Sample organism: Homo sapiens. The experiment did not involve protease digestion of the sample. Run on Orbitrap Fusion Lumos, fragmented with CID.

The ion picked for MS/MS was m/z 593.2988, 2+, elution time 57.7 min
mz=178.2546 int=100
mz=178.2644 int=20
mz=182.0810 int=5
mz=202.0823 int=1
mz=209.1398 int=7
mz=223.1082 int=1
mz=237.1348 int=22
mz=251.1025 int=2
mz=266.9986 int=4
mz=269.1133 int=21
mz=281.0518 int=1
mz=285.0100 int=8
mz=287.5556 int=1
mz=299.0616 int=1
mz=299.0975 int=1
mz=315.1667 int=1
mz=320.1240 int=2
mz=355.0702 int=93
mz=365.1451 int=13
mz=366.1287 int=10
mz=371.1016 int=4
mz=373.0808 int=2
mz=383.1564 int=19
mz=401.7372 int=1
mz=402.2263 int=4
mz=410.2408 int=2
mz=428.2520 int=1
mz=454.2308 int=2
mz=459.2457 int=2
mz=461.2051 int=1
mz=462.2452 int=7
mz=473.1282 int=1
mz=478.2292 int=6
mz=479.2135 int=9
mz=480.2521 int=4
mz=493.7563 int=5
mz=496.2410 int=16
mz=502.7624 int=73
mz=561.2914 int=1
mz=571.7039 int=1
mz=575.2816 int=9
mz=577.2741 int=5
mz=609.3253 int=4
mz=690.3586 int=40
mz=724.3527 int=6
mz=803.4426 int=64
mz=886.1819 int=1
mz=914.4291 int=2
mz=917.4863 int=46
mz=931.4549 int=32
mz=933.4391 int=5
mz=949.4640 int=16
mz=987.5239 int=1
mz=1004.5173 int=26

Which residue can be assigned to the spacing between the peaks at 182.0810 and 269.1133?
For a gap of 87.0323, the match is serine (S), with residue mass 87.0320.

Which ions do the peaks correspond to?
182.0810  y1 +Y
269.1133  y2 +S
383.1564  y3 +N
496.2410  y4 +L
609.3253  y5 +I
724.3527  y6 +D
949.4640  y9 +PGA
237.1348  b2 +HV
462.2452  b5 +PGA
577.2741  b6 +D
690.3586  b7 +I
803.4426  b8 +L
402.2263  b8²⁺
917.4863  b9 +N
459.2457  b9²⁺
1004.5173  b10 +S
502.7624  b10²⁺
251.1025  y2-H2O
365.1451  y3-H2O
366.1287  y3-NH3
478.2292  y4-H2O
479.2135  y4-NH3
931.4549  y9-H2O
493.7563  b10-H2O²⁺
209.1398  a2
202.0823  int NS
315.1667  int LNS
428.2520  int ILNS
454.2308  int PGADI

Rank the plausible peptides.
HVPGADILNSY
Estimated confidence: 0.99

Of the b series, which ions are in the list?
b2, b5, b6, b7, b8, b9 and b10.

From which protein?
ETS-related transcription factor Elf-1 (ELF1, P32519), residues 38 to 48.